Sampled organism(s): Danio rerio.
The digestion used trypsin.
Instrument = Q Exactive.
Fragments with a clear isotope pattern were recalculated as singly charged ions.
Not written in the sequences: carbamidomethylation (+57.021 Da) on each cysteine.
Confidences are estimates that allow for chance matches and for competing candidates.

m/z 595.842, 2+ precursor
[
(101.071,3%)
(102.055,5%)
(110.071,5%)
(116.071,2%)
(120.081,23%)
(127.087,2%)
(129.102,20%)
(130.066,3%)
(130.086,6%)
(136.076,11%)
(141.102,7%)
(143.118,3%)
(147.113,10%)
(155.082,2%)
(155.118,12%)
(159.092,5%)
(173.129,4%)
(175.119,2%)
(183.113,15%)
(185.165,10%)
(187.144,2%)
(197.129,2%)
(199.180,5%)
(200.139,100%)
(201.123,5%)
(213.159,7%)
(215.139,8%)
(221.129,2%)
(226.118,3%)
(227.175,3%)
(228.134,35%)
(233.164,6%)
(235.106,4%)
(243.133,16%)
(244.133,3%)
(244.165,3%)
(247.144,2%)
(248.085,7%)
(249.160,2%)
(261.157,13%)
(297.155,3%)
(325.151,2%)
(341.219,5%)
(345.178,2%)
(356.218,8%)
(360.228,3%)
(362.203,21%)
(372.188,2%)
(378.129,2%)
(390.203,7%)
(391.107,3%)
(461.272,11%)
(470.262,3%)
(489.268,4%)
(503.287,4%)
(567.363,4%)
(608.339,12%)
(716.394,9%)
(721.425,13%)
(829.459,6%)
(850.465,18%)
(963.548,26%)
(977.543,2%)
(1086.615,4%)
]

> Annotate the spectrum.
{"a2": 200.14, "b2": 228.13, "y8": 963.55, "F immonium": 120.08, "y3": 362.20, "y1-18": 129.10, "y7": 850.47, "internal-IE": 243.13, "internal-VT-18": 183.11, "y2": 261.16, "y6": 721.43, "y5": 608.34, "y4": 461.27, "y1": 147.11, "internal-IIE": 356.22, "internal-IE-28": 215.14, "internal-EIF": 390.20, "y1-17": 130.09, "internal-VT": 201.12, "E immonium": 102.06, "internal-II-28": 199.18, "b3": 341.22, "internal-IEIF": 503.29, "internal-EIFV": 489.27, "internal-VT-28": 173.13, "internal-IFV": 360.23, "internal-II": 227.18, "b4": 470.26, "y3-17": 345.18, "internal-FV": 247.14}

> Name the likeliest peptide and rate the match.
NIIEIFVTNK (99%)

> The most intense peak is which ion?
Peak at m/z 200.139, assigned a2: the first 2 residues (NI), charge 1+, minus CO.

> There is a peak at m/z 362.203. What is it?
Ion: y3. m/z: 362.203. Corresponds to the last 3 residues (TNK), charge 1+.